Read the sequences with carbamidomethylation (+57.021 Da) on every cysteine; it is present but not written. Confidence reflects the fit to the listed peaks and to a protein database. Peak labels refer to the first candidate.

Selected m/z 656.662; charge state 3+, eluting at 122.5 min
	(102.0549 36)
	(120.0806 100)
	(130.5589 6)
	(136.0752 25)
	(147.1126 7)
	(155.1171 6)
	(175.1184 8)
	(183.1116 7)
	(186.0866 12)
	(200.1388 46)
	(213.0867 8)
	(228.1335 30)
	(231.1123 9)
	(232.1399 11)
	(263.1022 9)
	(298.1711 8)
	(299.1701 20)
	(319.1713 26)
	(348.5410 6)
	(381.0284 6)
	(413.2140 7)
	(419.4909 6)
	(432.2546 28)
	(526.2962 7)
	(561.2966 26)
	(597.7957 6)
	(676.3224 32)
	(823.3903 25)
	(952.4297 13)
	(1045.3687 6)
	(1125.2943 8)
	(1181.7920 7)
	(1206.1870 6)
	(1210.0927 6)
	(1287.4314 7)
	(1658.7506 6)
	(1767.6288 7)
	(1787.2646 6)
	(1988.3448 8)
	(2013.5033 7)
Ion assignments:
* 175.12 = y1 +R
* 232.14 = y2 +G
* 319.17 = y3 +S
* 432.25 = y4 +I
* 561.30 = y5 +E
* 676.32 = y6 +D
* 823.39 = y7 +F
* 952.43 = y8 +E
* 228.13 = b2 +NL
* 299.17 = b3 +A
* 413.21 = b4 +N
* 526.30 = b5 +I
* 200.14 = a2
* 186.09 = int AN
* 263.10 = int FD
* 102.05 = immonium E
* 120.08 = immonium F
Match: NLANILFTEEFDEISGR
ID confidence: 0.99
Modified residues: none; Molecular formula: C87H134N22O30; Calculated mass: 1966.9636 Da; Share of listed intensity explained: 71%; Backbone bonds with an ion: 12 of 16; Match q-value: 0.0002; Residues the ladder does not order: N1-L2, L6-E9

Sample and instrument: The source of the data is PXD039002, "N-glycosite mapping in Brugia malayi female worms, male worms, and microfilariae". Derived from Brugia malayi. The study maps N-linked glycosylation sites across the proteome of the filarial parasite Brugia malayi at three host stages: adult female worms, adult male worms and microfilariae. Tryptic peptides were deglycosylated with PNGase F in 18O water, either without enrichment (total) or after Fbs1-GYR enrichment of N-glycopeptides. Each stage sample was a pooled lysate analysed in technical triplicate. The enzyme used for digestion was trypsin. The mass spectrometer used was Q Exactive, with HCD as the fragmentation method.